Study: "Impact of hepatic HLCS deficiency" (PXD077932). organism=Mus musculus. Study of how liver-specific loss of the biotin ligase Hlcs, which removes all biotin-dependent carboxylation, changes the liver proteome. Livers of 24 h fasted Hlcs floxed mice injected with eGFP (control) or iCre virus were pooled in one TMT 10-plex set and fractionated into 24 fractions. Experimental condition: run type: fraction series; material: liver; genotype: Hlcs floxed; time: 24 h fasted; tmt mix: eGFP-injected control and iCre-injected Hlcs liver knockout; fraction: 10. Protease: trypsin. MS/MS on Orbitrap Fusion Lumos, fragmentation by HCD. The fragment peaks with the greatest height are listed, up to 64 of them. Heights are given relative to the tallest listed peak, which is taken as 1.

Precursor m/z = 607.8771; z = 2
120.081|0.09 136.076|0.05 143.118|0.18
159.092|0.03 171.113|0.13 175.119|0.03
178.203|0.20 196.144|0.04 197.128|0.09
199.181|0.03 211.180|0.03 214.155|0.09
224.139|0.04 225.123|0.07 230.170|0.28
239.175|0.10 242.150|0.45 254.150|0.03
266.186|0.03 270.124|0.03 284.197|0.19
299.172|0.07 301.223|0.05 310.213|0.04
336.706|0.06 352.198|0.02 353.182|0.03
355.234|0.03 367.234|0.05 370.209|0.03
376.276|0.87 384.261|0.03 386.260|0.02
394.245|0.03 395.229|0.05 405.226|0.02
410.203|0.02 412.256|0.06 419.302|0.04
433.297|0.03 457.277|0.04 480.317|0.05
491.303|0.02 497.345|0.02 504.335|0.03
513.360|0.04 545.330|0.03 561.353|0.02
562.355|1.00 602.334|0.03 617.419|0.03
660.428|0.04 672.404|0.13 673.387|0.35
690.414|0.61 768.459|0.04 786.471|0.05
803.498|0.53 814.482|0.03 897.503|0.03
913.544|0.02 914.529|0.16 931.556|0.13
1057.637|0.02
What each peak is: 143.118 [a2]; 159.092 [immonium W]; 171.113 [b2]; 214.155 [int LQ-28]; 230.170 [cleaved tag]; 242.150 [int LQ]; 266.186 [b3-18]; 284.197 [b3]; 355.234 [int LLQ]; 370.209 [int QLQ]; 376.276 [y1]; 384.261 [a4]; 394.245 [b4-18]; 395.229 [b4-17]; 412.256 [b4]; 545.330 [y2-17]; 562.355 [y2]; 672.404 [y3-18]; 673.387 [y3-17]; 690.414 [y3]; 786.471 [y4-17]; 803.498 [y4]; 914.529 [y5-17]; 931.556 [y5]
Assignment: GLLQLQWK[TMT6plex]
Assignment confidence: 99%
Other possibilities: none found
Chemical formula: C55[13C]4H96N13[15N]O13
Theoretical neutral mass: 1213.7386 Da
Mass error: +0.9 ppm
Backbone bonds with an ion: 6 of 7
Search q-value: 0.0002
Measured neutral mass: 1213.740 Da